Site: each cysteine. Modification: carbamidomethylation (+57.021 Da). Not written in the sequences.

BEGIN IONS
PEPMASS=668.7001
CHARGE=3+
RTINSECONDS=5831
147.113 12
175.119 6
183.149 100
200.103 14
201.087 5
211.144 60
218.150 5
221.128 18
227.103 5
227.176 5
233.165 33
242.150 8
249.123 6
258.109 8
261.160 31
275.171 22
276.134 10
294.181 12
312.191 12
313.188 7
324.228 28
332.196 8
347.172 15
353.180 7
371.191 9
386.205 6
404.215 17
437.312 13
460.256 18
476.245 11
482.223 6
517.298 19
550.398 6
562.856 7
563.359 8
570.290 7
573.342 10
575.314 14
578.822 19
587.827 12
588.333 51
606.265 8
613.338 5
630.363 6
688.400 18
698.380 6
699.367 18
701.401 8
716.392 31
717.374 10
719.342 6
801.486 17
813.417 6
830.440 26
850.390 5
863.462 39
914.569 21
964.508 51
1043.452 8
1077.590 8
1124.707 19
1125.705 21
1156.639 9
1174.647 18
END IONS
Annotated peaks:
183.149,int(PL-CO)
211.144,int(PL)
588.333,y6
964.508,y9
863.462,y8
233.165,a2
261.160,b2
716.392,y7
830.440,b8
275.171,y3
517.298,y5
578.822,y11-H2O 2+
460.256,b4
221.128,int(TF-CO)
699.367,y7-NH3
1174.647,y11
404.215,y4
347.172,int(FAQ)
200.103,int(AQ)
294.181,int(PLT-H2O)
587.827,y11 2+
312.191,int(PLT)
147.113,y1
276.134,int(FQ)
573.342,b5
1156.639,y11-H2O
371.191,int(LGAE)
1077.590,y10
332.196,b3
242.150,int(QL)
701.401,b7
258.109,int(GAE)
313.188,int(AQL)
386.205,y4-H2O
813.417,b8-NH3
249.123,int(TF)
698.380,y7-H2O
630.363,b6
201.087,int(AE)
227.103,int(EP)
613.338,b6-NH3
218.150,y2
Leading candidate: LFAQLGAEPLTFQALEGAK
Posterior probability: 99%
Mods: none | Calculated mass: 2003.0728 Da | Intensity explained: 76% | Bond coverage: 17 of 18 | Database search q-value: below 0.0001 | Protein match: Methionine--tRNA ligase (metG, Q1D8K2) | Location: 502-520 | Species: Myxococcus xanthus | Precursor neutral mass: 2003.078 Da | Order not shown by the fragments: L1-F2

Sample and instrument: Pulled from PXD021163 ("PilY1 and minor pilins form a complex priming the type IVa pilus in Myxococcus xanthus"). The analysed material came from Myxococcus xanthus DK 1622. The protease used was trypsin. Instrument used: Q Exactive.